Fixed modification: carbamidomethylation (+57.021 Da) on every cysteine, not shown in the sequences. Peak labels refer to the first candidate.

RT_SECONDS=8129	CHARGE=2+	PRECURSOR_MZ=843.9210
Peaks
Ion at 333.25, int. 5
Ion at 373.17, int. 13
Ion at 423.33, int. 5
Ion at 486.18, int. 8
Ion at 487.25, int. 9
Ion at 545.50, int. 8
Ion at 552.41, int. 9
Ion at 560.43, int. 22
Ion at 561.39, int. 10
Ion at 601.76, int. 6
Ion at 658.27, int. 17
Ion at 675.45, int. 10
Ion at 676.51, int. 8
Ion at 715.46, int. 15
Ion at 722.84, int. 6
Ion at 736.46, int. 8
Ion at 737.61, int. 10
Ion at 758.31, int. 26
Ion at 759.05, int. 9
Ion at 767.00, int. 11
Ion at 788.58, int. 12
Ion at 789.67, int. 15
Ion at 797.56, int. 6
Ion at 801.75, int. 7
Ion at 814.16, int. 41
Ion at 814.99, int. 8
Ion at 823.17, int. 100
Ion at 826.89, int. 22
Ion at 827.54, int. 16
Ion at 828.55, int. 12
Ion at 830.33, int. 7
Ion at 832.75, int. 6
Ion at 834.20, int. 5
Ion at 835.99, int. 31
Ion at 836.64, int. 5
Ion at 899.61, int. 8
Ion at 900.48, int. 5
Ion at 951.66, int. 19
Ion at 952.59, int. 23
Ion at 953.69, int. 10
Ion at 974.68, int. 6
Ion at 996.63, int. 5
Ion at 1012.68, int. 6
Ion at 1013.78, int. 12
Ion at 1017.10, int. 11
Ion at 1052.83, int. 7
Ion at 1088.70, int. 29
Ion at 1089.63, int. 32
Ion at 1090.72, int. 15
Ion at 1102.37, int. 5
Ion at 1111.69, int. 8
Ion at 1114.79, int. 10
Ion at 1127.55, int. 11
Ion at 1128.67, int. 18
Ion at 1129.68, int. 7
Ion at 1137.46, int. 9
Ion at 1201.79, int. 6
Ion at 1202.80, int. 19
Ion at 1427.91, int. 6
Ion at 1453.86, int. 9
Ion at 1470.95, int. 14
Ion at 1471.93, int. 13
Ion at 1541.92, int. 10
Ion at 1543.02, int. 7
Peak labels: 333.25 [y3 +DAK], 560.43 [y5 +NL], 675.45 [y6 +D], 788.58 [y7 +I], 951.66 [y8 +Y], 1088.70 [y9 +H], 1201.79 [y10 +L], 658.27 [y11++ +I], 758.31 [y13++ +AE], 373.17 [b3 +[+43.0058]-EAE], 736.46 [b6 +ILH], 899.61 [b7 +Y], 1012.68 [b8 +I], 1127.55 [b9 +D], 561.39 [y5 M+1], 900.48 [b7 M+1]
Rank 1: [+43.0058]-EAEILHYIDNLDAK
Confidence: highly likely, 90%
PTMs: carbamylation on the N-terminus
Elemental formula: C74H115N19O26
Theoretical neutral mass: 1685.8261 Da
Backbone bonds with an ion: 9 of 13
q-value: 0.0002
Order taken from the database: A2-E3, N10-L11, D12-K14

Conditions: organism=Bacillus subtilis subsp. subtilis str. 168. Recorded for this sample: strain: 168 trp+; material: cells; extract: Lys-C digest; method: LTQ Orbitrap Elite, CID. The fragments were produced by CID. MS2 resolution: low (0.5 m/z tolerance).